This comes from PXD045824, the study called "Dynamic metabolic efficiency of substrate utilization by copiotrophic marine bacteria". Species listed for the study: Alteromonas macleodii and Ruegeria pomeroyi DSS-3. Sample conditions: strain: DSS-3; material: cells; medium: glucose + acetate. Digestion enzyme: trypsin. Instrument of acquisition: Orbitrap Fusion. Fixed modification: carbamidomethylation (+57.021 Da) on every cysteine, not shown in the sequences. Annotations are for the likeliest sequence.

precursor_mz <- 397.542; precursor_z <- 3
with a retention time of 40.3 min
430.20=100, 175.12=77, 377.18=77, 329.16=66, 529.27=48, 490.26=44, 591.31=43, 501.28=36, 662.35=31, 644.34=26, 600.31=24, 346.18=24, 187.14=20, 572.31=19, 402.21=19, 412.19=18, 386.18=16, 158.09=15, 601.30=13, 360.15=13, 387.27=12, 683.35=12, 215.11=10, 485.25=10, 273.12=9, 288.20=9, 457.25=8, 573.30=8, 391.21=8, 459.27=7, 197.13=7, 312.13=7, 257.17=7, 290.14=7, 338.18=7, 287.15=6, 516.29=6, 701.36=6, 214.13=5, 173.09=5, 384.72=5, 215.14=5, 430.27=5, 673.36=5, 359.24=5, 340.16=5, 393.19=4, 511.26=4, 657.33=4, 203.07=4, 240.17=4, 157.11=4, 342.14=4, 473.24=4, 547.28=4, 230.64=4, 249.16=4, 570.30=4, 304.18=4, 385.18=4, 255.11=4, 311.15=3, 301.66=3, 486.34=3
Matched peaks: b4 (430.20), y1 (175.12), y3 (377.18), b3 (329.16), b5 (529.27), y4 (490.26), y5 (591.31), a5 (501.28), y6 (662.35), y6-H2O (644.34), b6 (600.31), internal-TL-CO (187.14), a6 (572.31), a4 (402.21), b4-H2O (412.19), y1-NH3 (158.09), y3-NH3 (360.15), b7-H2O (683.35), y2-NH3 (273.12), y5-H2O (573.30), internal-TL-H2O (197.13), b3-NH3 (312.13), y2 (290.14), y5-H2O^2+ (287.15), b7 (701.36), b2 (214.13), internal-AT (173.09), internal-TL (215.14), a7 (673.36), b5-H2O (511.26), internal-SD (203.07), y1-H2O (157.11), y4-NH3 (473.24), b3-H2O (311.15)
Leading candidate: RGDTVATLSDR
ID confidence: 0.99
Not ruled out: none
Intensity explained: 79%
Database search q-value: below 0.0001
Measured neutral mass: 1189.604 Da
Residues whose order the peaks leave open: R1-G2